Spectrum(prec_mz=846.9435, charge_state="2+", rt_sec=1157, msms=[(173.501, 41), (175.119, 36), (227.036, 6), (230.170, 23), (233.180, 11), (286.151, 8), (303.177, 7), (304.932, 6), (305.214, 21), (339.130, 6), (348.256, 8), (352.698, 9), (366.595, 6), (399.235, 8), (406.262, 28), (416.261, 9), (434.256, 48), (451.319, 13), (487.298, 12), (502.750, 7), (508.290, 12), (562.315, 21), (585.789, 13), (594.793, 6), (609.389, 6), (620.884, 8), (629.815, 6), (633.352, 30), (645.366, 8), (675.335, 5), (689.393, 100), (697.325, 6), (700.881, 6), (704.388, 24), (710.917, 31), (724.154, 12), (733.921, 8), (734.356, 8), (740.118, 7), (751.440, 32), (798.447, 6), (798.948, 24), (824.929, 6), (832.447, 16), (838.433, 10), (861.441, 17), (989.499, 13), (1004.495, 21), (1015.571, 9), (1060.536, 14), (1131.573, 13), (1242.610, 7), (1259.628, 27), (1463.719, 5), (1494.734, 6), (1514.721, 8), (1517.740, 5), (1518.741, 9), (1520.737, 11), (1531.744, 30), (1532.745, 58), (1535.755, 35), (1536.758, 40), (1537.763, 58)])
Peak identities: y1 175.12, y2-17 286.15, y2 303.18, whole tag 305.21, y3-17 399.24, a1 406.26, y3 416.26, b1 434.26, y4 487.30, b2 562.32, b3 633.35, y6 689.39, b4 704.39, b5 832.45, parent-17^2 838.43, y8 861.44, y9 989.50, b7 1004.50, y10 1060.54, y11 1131.57, y12-17 1242.61, y12 1259.63
Proposed sequence: [TMTpro]-EQAAQGDTTALQR
ID confidence: secure, 99%
Lower-ranked matches: nothing close
Mods: a TMTpro tag on the N-terminus
Molecular formula: C63[13C]7H118N20[15N]2O26
Theoretical neutral mass: 1691.8763 Da
Bonds covered: 10 of 12
From protein: Utrophin (Utrn, G3V7L1)
Location: 1042-1054
Protein's organism: Rattus norvegicus
Neutral mass: 1691.872 Da

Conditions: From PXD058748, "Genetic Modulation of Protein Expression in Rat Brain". Material from Rattus norvegicus was analysed. Sample details: material: whole brain. Peptides were produced with trypsin as the protease. Fragmentation by HCD; spectra measured on Orbitrap Fusion.